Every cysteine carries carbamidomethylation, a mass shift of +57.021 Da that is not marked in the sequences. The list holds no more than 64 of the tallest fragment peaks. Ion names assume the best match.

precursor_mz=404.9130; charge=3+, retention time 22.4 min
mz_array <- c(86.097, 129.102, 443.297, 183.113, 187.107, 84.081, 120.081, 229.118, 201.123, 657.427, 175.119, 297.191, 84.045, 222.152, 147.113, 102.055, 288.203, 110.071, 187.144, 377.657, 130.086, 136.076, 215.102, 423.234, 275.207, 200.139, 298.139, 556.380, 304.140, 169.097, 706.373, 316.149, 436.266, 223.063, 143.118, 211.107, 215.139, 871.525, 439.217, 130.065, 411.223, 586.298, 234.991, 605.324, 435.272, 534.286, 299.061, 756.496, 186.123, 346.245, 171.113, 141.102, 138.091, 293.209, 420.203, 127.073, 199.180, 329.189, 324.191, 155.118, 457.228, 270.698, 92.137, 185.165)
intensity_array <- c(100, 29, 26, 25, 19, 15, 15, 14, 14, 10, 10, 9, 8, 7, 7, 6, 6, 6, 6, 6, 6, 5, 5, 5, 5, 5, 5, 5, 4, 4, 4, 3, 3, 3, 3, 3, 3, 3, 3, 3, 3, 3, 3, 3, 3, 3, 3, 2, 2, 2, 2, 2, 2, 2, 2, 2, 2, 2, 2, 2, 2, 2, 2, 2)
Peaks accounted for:
m/z 147.113: y(1) +K
m/z 275.207: y(2) +K
m/z 346.245: y(3) +A
m/z 443.297: y(4) +P
m/z 222.152: y(4) 2+
m/z 556.380: y(5) +L
m/z 657.427: y(6) +T
m/z 756.496: y(7) +V
m/z 871.525: y(8) +D
m/z 436.266: y(8) 2+
m/z 229.118: b(2) +EV
m/z 457.228: b(4) +ID
m/z 129.102: y(1)-H2O
m/z 130.086: y(1)-NH3
m/z 211.107: b(2)-H2O
m/z 324.191: b(3)-H2O
m/z 439.217: b(4)-H2O
m/z 102.055: a(1)
m/z 201.123: a(2)
m/z 141.102: internal PA-CO
m/z 169.097: internal PA
m/z 187.107: internal DV-CO
m/z 187.144: internal TL-CO
m/z 200.139: internal AK
m/z 215.102: internal DV
m/z 215.139: internal TL
m/z 297.191: internal PAK
m/z 298.139: internal DVT-H2O
m/z 316.149: internal DVT
m/z 84.045: imm E-H2O
m/z 84.081: imm K-NH3
m/z 86.097: imm L/I
Best hit: EVIDVTLPAKK
Reliability: almost certain
Mods: none
Elemental formula: C55H97N13O17
Precursor error: +3.8 ppm
Share of listed intensity explained: 71%
Cleavages seen: 9 of 10
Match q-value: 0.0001
Species: Roseburia intestinalis
Precursor neutral mass: 1211.717 Da
Residues the ladder does not order: E1-V2

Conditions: Sample from Roseburia intestinalis L1-82. Conditions of this sample: strain: L1-82; genome: PRJNA30005; medium: YCFA with 0.5% glucose; time: mid-exponential phase. The enzyme used for digestion was trypsin. The instrument was Q Exactive, and the fragmentation method was HCD.